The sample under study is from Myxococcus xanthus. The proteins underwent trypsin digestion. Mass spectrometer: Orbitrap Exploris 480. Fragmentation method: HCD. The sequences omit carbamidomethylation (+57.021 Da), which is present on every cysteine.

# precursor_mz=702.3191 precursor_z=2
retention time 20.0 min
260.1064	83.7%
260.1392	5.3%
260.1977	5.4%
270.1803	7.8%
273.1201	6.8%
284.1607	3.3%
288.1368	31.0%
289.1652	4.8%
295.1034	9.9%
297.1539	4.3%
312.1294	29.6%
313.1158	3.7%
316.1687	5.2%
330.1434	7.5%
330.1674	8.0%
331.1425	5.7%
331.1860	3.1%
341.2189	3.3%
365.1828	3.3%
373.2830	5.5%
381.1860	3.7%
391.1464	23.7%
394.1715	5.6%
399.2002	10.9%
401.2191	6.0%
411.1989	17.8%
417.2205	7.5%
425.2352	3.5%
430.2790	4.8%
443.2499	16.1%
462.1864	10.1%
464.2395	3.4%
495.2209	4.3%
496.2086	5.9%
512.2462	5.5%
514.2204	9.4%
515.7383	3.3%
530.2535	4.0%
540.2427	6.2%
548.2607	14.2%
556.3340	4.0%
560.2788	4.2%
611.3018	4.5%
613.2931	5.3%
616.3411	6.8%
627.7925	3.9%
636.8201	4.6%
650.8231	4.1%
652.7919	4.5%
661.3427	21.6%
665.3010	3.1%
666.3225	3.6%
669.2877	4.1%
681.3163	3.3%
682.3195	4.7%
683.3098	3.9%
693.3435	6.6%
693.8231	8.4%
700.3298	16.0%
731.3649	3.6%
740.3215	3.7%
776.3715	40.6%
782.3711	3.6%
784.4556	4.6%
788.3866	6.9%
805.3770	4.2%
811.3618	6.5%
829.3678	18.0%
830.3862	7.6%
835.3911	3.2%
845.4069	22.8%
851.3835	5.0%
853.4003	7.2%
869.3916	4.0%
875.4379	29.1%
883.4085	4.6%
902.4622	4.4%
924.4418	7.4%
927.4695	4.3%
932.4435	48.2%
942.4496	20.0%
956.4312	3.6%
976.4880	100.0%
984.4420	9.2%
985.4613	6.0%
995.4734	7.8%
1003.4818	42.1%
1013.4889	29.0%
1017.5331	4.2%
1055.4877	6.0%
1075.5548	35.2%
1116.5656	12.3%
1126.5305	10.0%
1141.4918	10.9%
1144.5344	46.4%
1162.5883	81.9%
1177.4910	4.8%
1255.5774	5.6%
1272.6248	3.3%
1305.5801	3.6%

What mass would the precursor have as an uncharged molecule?
By the relation M = (m/z − 1.00728) × 2, M is 1402.624 Da.

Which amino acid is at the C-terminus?
A, that is, alanine.

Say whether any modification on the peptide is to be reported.
No modification to report.

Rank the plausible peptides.
MQMALESVDHTAA
Certainty: near certain

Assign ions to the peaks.
b2 at 260.11 | y11 at 1144.53 | y10 at 1013.49 | b3 at 391.15 | y9 at 942.45 | y8 at 829.37 | y7 at 700.33 | y4 at 399.20 | b4 at 462.19 | y11-H2O at 1126.53 | y5 at 514.22 | internal LES at 330.17 | y10-H2O at 995.47 | y9-H2O at 924.44 | y8-H2O at 811.36 | y5-H2O at 496.21 | internal QMA at 331.14 | y12-NH3 at 1255.58 | y6 at 613.29 | internal MAL at 316.17 | y7-H2O at 682.32 | y12-H2O^2+ at 627.79 | y4-H2O at 381.19

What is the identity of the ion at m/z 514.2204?
m/z 514.2204, ion y5, the last 5 residues (DHTAA), charge 1+.